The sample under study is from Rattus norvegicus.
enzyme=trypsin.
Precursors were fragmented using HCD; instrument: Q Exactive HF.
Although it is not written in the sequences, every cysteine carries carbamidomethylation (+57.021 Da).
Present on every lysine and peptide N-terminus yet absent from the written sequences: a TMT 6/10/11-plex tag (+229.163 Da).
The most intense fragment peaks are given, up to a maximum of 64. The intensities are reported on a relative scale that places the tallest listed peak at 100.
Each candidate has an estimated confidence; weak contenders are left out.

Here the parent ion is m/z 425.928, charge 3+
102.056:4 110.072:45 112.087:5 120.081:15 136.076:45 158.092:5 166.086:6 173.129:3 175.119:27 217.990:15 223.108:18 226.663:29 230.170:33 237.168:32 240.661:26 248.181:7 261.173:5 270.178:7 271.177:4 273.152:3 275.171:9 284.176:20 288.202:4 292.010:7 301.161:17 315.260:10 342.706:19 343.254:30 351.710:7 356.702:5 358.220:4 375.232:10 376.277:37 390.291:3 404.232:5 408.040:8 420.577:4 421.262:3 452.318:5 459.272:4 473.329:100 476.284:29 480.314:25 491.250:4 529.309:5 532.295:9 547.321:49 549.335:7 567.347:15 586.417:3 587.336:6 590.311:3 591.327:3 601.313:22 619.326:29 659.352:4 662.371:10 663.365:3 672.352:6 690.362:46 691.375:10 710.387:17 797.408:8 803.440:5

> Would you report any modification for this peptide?
No, there is none to report.

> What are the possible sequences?
1. SSQSALPK: 0.99

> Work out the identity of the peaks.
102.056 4 n/a
110.072 45 n/a
112.087 5 n/a
120.081 15 n/a
136.076 45 n/a
158.092 5 n/a
166.086 6 n/a
173.129 3 n/a
175.119 27 n/a
217.990 15 n/a
223.108 18 n/a
226.663 29 n/a
230.170 33 whole tag
237.168 32 y2 2+
240.661 26 n/a
248.181 7 n/a
261.173 5 n/a
270.178 7 n/a
271.177 4 n/a
273.152 3 n/a
275.171 9 n/a
284.176 20 n/a
288.202 4 n/a
292.010 7 n/a
301.161 17 n/a
315.260 10 n/a
342.706 19 n/a
343.254 30 n/a
351.710 7 n/a
356.702 5 n/a
358.220 4 n/a
375.232 10 n/a
376.277 37 y1
390.291 3 n/a
404.232 5 b2
408.040 8 n/a
420.577 4 n/a
421.262 3 n/a
452.318 5 n/a
459.272 4 n/a
473.329 100 y2
476.284 29 n/a
480.314 25 n/a
491.250 4 n/a
529.309 5 n/a
532.295 9 b3
547.321 49 n/a
549.335 7 n/a
567.347 15 n/a
586.417 3 y3
587.336 6 n/a
590.311 3 n/a
591.327 3 a4
601.313 22 b4-H2O
619.326 29 b4
659.352 4 n/a
662.371 10 a5
663.365 3 n/a
672.352 6 b5-H2O
690.362 46 b5
691.375 10 n/a
710.387 17 n/a
797.408 8 n/a
803.440 5 b6
Further peaks fit a co-eluting peptide: LHSYATSIR, 3+, precursor 426.25. Ions: y1 175.119, y2 288.202, y4 476.284, b2 480.314, y5 547.321, b3 567.347, y6 710.387